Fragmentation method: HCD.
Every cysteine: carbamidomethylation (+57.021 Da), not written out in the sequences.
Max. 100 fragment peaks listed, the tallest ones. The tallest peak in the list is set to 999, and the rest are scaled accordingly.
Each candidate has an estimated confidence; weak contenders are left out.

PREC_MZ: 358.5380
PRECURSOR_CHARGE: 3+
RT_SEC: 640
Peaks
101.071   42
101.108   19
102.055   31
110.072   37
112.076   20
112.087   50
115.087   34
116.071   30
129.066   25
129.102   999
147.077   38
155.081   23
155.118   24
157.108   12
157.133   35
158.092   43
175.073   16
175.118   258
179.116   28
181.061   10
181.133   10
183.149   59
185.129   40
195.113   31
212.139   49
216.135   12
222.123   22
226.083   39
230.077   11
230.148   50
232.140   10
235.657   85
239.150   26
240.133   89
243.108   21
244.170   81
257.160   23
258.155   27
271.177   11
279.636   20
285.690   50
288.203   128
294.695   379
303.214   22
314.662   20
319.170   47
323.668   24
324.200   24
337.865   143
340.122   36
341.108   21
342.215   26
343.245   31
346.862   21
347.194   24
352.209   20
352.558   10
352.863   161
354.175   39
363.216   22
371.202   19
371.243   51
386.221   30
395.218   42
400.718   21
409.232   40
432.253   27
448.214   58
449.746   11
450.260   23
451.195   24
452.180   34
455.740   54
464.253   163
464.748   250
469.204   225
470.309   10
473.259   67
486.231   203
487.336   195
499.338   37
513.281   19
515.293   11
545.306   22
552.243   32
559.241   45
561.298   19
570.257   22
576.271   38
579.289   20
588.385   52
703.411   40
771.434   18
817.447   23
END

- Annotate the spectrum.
  175.118 → y1 +R
288.203 → y2 +L
487.336 → y4 +KA
244.170 → y4^2
588.385 → y5 +T
294.695 → y5^2
703.411 → y6 +D
352.209 → y6^2
817.447 → y7 +N
409.232 → y7^2
473.259 → y8^2 +Q
257.160 → b2 +KQ
371.202 → b3 +N
486.231 → b4 +D
157.108 → y1-H2O
158.092 → y1-NH3
271.177 → y2-NH3
342.215 → y3-NH3
470.309 → y4-NH3
235.657 → y4-NH3^2
285.690 → y5-H2O^2
400.718 → y7-NH3^2
464.253 → y8-H2O^2
464.748 → y8-NH3^2
239.150 → b2-H2O
240.133 → b2-NH3
354.175 → b3-NH3
469.204 → b4-NH3
570.257 → b5-NH3
101.108 → a1
352.863 → parent-NH3^3
157.133 → internal-AL-CO
185.129 → internal-AL
212.139 → internal-TK-H2O
230.077 → internal-ND
230.148 → internal-TK
243.108 → internal-QN
101.071 → imm. Q
112.087 → imm. R-NH3

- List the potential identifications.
  1) KQNDTKALR	0.99